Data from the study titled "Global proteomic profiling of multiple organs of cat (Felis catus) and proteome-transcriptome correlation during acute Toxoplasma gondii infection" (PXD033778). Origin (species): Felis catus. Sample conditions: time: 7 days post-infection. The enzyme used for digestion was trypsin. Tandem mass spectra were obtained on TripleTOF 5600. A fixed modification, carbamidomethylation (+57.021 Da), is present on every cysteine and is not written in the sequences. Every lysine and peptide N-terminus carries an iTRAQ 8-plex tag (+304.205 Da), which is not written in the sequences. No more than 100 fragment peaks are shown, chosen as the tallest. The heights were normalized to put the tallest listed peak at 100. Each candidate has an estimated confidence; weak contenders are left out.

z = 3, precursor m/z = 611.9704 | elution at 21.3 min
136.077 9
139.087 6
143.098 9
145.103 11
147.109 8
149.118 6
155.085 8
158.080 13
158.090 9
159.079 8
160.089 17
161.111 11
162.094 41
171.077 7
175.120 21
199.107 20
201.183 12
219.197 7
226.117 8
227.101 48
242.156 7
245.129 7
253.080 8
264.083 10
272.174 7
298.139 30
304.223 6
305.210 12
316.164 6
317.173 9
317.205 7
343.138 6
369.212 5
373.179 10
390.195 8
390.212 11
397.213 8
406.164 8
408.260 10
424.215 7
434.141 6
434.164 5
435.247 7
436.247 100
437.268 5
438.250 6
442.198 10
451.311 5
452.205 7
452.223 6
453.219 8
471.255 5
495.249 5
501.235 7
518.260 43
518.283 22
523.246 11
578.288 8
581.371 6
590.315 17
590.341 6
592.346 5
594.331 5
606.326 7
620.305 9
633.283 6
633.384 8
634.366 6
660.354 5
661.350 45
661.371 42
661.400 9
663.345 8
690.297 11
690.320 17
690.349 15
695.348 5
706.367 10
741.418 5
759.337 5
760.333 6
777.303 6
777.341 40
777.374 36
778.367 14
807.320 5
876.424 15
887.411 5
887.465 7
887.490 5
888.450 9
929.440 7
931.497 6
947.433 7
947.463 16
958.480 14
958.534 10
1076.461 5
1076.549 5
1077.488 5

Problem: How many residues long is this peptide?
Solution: Peptide length = 17 residues.

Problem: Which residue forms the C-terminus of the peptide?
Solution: Arginine, R.

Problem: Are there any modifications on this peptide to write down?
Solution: No, none.

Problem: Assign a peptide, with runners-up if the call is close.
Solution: MPGAPEAVSGDGAGASR
Estimated probability: 0.99
Could also be: none in contention

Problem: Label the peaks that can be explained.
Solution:
b(1)+	436.25
y(6)+	518.26
b(4)+	661.37
y(9)+	777.34
int. APE	298.14
y(1)+	175.12
y(8)+	690.32
y(11)+	947.46
y(10)+	876.42
b(7)+	958.48
y(4)+	390.21
a(1)+	408.26
y(4)-NH3+	373.18
y(1)-NH3+	158.09
y(13)-H2O++	578.29
int. PEAV	397.21
y(2)-NH3+	245.13
y(6)-NH3+	501.24
y(11)-H2O+	929.44
b(6)+	887.47
y(3)-NH3+	316.16
y(7)+	633.28
b(3)+	590.34
y(9)-NH3+	760.33
y(9)-H2O+	759.34